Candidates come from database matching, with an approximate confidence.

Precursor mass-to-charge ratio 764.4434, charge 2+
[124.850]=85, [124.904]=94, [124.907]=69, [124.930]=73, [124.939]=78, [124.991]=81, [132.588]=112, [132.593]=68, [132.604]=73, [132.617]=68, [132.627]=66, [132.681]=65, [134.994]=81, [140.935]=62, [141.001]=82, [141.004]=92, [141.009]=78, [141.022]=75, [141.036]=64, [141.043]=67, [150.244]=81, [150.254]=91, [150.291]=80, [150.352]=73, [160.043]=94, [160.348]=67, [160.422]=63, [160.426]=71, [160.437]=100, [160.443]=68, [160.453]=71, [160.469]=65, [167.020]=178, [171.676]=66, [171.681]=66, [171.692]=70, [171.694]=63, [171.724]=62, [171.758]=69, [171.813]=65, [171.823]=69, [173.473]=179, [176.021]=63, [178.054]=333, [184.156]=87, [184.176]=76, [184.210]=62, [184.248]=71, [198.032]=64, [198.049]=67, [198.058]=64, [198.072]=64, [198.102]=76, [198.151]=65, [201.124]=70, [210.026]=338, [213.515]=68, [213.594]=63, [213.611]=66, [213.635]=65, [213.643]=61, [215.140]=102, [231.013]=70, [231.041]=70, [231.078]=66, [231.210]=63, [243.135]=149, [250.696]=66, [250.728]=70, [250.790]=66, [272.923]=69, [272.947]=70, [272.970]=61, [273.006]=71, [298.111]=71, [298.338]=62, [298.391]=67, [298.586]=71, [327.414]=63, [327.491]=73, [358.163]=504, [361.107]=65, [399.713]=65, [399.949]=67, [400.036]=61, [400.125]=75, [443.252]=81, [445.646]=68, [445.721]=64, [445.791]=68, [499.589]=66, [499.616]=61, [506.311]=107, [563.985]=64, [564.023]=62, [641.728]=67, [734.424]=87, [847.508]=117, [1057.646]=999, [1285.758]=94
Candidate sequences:
#1 LEDIPLLLDAFIR, probability 50%
#2 LEDIPLLIDAFIR, probability 50%
I/L variants: identical fragment masses.
Fragment assignments (top candidate): a2 = 215.14; b2 = 243.14; b3 = 358.16; y4 = 506.31; y6 = 734.42; y7 = 847.51; y9 = 1057.65; y11 = 1285.76

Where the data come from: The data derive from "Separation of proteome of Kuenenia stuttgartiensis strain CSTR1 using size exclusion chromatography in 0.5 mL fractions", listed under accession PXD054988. organism=Candidatus Kuenenia stuttgartensis. The sample: run type: fraction series; strain: CSTR1; material: cell extract; extract: size exclusion fraction F18 (0.5 mL); fraction: F18. The protease used was trypsin. Acquired on Orbitrap Fusion with HCD.